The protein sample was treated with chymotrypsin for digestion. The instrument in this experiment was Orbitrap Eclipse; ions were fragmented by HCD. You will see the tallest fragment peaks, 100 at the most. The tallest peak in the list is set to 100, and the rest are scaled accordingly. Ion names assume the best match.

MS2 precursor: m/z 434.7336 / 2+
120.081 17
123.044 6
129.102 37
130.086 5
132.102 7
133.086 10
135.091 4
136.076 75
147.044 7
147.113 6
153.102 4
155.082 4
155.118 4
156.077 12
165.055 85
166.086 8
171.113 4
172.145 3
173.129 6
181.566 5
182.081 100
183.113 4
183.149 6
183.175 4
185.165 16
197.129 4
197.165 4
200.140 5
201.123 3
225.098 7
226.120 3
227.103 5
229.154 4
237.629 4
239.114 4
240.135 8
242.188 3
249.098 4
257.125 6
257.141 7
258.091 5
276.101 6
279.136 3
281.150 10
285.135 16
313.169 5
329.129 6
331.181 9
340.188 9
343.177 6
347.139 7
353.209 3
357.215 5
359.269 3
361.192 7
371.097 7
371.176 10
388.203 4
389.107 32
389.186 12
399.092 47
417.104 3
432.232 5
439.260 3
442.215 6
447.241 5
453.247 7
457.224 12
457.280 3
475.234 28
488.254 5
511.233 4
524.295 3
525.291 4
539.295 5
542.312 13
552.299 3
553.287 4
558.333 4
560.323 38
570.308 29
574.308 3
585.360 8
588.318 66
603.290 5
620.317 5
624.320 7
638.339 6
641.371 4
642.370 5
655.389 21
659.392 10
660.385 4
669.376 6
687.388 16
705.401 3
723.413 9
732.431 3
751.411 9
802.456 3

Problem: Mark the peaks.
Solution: 182.081 y1 | 281.150 y2 | 200.140 b2 | 331.181 b3 | 388.203 b4 | 475.234 b5 | 588.318 b6 | 687.388 b7 | 183.113 b2-NH3 | 313.169 b3-H2O | 371.176 b4-NH3 | 457.224 b5-H2O | 570.308 b6-H2O | 669.376 b7-H2O | 172.145 a2 | 447.241 a5 | 560.323 a6 | 659.392 a7 | 258.091 int(MGS-H2O) | 276.101 int(MGS) | 347.139 int(AMGS) | 357.215 int(GSIV) | 389.186 int(MGSI) | 136.076 imm(Y)

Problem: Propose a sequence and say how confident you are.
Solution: KAMGSIVY, probability 0.99

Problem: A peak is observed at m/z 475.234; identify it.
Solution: That peak, m/z 475.234, is b5: the first 5 residues (KAMGS), charge 1+.

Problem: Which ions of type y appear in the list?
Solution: y1 and y2.